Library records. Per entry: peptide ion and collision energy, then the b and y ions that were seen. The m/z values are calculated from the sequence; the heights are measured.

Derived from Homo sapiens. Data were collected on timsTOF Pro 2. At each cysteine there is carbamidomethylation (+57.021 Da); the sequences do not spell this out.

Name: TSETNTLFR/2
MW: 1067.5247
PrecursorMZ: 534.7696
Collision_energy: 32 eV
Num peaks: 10
318.130 32 b3
322.187 44 y2
419.177 49 b4
435.271 59 y3
536.319 35 y4
634.268 16 b6
650.362 99 y5
751.410 100 y6
880.452 52 y7
967.484 54 y8

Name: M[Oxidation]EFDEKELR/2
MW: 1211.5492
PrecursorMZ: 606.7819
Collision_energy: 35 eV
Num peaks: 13
288.203 41 y2
417.246 71 y3
424.154 44 b3
539.181 100 b4
545.341 43 y4
668.223 36 b5
674.383 23 y5
789.410 42 y6
796.318 30 b6
925.361 22 b7
936.479 78 y7
1038.445 44 b8
1065.521 75 y8

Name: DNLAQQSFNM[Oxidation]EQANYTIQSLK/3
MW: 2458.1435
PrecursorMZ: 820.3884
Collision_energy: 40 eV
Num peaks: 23
230.077 33 b2
343.161 56 b3
347.229 28 y3
414.198 51 b4
475.287 50 y4
542.257 5 b5
588.372 32 y5
670.315 34 b6
689.419 36 y6
721.353 31 y12++
757.348 40 b7
852.483 31 y7
904.416 34 b8
959.454 57 y16++
966.525 52 y8
1018.459 28 b9
1023.483 100 y17++
1037.563 36 y9
1059.002 80 y18++
1165.494 25 b10
1165.621 20 y10
1294.664 36 y11
1441.699 5 y12

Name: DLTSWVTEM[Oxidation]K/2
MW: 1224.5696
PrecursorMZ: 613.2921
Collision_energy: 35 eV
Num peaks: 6
294.148 100 y2
524.238 76 y4
623.307 62 y5
809.386 74 y6
896.418 76 y7
997.466 48 y8

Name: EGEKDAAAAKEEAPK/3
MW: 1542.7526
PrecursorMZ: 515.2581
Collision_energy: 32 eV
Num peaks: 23
244.166 30 y2
316.114 19 b3
386.714 35 y7++
422.232 43 y8++
493.269 48 y10++
550.765 65 b11++
550.783 45 y11++
559.236 26 b5
573.288 27 y5
614.830 100 y12++
630.273 25 b6
679.352 39 y13++
699.331 44 b14++
701.310 35 b7
701.383 22 y6
772.347 44 b8
772.420 49 y7
843.384 11 b9
843.457 18 y8
914.494 23 y9
971.479 12 b10
985.531 56 y10
1100.522 20 b11

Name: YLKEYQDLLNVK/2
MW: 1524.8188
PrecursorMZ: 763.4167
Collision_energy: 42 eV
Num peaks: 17
246.181 69 y2
277.155 73 b2
360.224 36 y3
405.250 38 b3
473.308 77 y4
534.292 77 b4
586.392 28 y5
697.356 42 b5
701.419 20 y6
829.478 30 y7
940.441 59 b7
992.541 100 y8
1053.525 15 b8
1121.584 46 y9
1166.609 36 b9
1249.679 34 y10
1280.652 32 b10